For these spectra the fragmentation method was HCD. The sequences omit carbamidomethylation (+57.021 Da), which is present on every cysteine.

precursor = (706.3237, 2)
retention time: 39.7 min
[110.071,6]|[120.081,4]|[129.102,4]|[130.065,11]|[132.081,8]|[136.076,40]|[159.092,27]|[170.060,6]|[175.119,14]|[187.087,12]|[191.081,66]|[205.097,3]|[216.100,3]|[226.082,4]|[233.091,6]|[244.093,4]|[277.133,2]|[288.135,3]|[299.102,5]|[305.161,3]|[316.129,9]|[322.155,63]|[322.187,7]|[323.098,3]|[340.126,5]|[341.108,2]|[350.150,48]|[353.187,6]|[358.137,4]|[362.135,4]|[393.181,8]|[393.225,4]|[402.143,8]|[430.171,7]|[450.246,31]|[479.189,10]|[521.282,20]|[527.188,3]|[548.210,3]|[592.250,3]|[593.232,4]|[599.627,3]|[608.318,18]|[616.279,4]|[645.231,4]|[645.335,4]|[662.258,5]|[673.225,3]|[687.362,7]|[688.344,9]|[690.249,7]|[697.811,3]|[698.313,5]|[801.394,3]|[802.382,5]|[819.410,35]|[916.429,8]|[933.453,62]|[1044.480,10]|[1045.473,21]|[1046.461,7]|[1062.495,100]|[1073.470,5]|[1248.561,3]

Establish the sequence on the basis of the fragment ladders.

In neutral form, the 2+ precursor at m/z 706.3237 has a mass of 1410.633 Da.

Reading from the C-terminal end, the y series starts at water plus a proton (19.018):
y1 175.119: +156.101 = R
y2 322.187: +147.068 = F
y3 393.225: +71.038 = A
y4 450.246: +57.021 = G
y5 521.282: +71.036 = A
y6 608.318: +87.036 = S
y8 819.410: +211.092 = a mass that would fit N + P
y9 933.453: +114.043 = N
y10 1062.495: +129.042 = E
Taking the last y ion from MH+ leaves 349.15 = a mass that would fit W + Y

b ions, from the N-terminus, starting at a proton (1.007):
b2 350.150: +349.143 = a mass that would fit W + Y
b3 479.189: +129.039 = E
b4 593.232: +114.043 = N

Together the steps give {349.143}EN{211.092}SAGAFR, with each open stretch written as its mass.

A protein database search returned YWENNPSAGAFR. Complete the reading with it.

- YW: calculated 349.143, observed 349.143
- NP: calculated 211.096, observed 211.092
The peptide's calculated mass is 1410.632 Da.

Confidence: secure
Fragment assignments: 1062.50 -> y10, 322.16 -> a2, 933.45 -> y9, 350.15 -> b2, 136.08 -> immonium Y, 819.41 -> y8, 450.25 -> y4, 159.09 -> immonium W, 1045.47 -> y10-17, 521.28 -> y5, 608.32 -> y6, 175.12 -> y1, 1044.48 -> y10-18, 479.19 -> b3, 688.34 -> y7-17, 316.13 -> internal WE, 916.43 -> y9-17, 322.19 -> y2, 690.25 -> b5-17, 430.17 -> internal WEN, 687.36 -> y7-18, 353.19 -> y7^2, 340.13 -> internal ENN-18, 802.38 -> y8-17, 698.31 -> precursor-17^2 13C, 120.08 -> immonium F, 244.09 -> internal EN, 616.28 -> y11-17^2, 226.08 -> internal EN-18, 593.23 -> b4, 358.14 -> internal ENN, 393.23 -> y3, 288.14 -> internal WE-28, 697.81 -> precursor-17^2, 801.39 -> y8-18, 305.16 -> y2-17